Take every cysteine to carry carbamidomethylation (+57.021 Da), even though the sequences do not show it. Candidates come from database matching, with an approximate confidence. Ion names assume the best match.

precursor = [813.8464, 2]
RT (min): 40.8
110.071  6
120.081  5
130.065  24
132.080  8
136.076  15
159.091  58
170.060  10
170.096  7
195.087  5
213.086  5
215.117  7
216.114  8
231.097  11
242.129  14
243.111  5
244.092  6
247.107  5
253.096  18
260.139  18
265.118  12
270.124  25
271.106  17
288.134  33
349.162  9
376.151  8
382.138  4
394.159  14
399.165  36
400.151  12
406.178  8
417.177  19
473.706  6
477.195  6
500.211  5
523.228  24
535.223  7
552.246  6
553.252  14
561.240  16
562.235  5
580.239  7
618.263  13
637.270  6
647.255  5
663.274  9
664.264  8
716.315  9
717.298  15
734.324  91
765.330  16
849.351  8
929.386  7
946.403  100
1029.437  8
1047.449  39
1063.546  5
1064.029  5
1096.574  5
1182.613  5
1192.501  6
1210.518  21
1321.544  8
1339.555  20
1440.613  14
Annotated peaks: H immonium 110.07, F immonium 120.08, Y immonium 136.08, W immonium 159.09, internal HG 195.09, internal PD 213.09, internal TE 231.10, internal YT-H2O 247.11, a2 260.14, internal YT 265.12, b2-H2O 270.12, b2 288.13, internal PNH 349.16, internal TEY-H2O 376.15, internal TEY 394.16, b3-H2O 399.17, b3 417.18, y8 2+ 473.71, internal YTPD 477.20, y4 523.23, a4 552.25, internal PNHGF 553.25, internal PDPNH 561.24, b4 580.24, internal PDPNHG 618.26, y5 637.27, b5-H2O 663.27, y6-NH3 717.30, y6 734.32, y7 849.35, y8-NH3 929.39, y8 946.40, y9-H2O 1029.44, y9 1047.45, y10-H2O 1192.50, y10 1210.52, y11-H2O 1321.54, y11 1339.56, y12 1440.61
Proposed peptide: WTEYTPDPNHGFY [99%]
Modifications: none
Molecular formula: C77H95N17O23
Calculated mass: 1625.6787 Da
Precursor mass error: -0.3 ppm
Intensity explained: 77%
Backbone bonds with an ion: 9 of 12
From protein: GPI-anchor transamidase component PIGT (PIGT, Q969N2)
Stretches of unproven order: H10-Y13

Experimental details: Derived from Homo sapiens. The peptide ions were fragmented by HCD.